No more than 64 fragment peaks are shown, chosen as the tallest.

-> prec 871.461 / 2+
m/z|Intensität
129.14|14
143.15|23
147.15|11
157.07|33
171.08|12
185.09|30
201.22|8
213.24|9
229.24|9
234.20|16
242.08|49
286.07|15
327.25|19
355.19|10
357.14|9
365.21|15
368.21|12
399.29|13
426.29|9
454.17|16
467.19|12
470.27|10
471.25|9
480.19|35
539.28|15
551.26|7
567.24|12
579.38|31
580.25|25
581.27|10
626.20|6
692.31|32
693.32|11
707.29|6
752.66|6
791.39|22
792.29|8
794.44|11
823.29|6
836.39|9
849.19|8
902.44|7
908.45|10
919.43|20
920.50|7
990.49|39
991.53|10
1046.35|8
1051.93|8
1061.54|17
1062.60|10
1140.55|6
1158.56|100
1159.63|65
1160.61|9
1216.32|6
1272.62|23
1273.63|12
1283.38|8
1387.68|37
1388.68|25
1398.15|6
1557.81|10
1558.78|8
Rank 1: AIGIDNPAAQVLVDMSK (confidence 0.99)
Modifications: none; Chemical formula: C75H128N20O25S; Matched intensity: 72%; Protein's organism: Xenopus laevis; Neutral mass: 1740.907 Da; Stretches of unproven order: none
Peak assignments:
y1-H2O	129.14
y1	147.15
a2	157.07
b2	185.09
y2	234.20
b3	242.08
a4	327.25
b4	355.19
y3	365.21
b5	470.27
y4	480.19
b6-NH3	567.24
y5	579.38
y6	692.31
y6+i	693.32
y7	791.39
y7+i	792.29
b9	823.29
y16²⁺	836.39
y8-NH3	902.44
y8	919.43
y8+i	920.50
y9	990.49
y9+i	991.53
y10	1061.54
y10+i	1062.60
y11-H2O	1140.55
y11	1158.56
y11+i	1159.63
y12	1272.62
y12+i	1273.63
y13	1387.68
y13+i	1388.68
y15	1557.81
y15+i	1558.78

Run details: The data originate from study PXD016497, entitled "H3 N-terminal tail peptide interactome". The specimen is from Xenopus laevis. Recorded for this sample: material: egg extract; extract: biotinylated H3.3 N-terminal tail peptide pull-down, streptavidin beads. Digest: trypsin. Instrument used: Orbitrap Fusion. Fragmentation used: HCD. Fragments were measured at unit resolution, so match them within 0.5 m/z.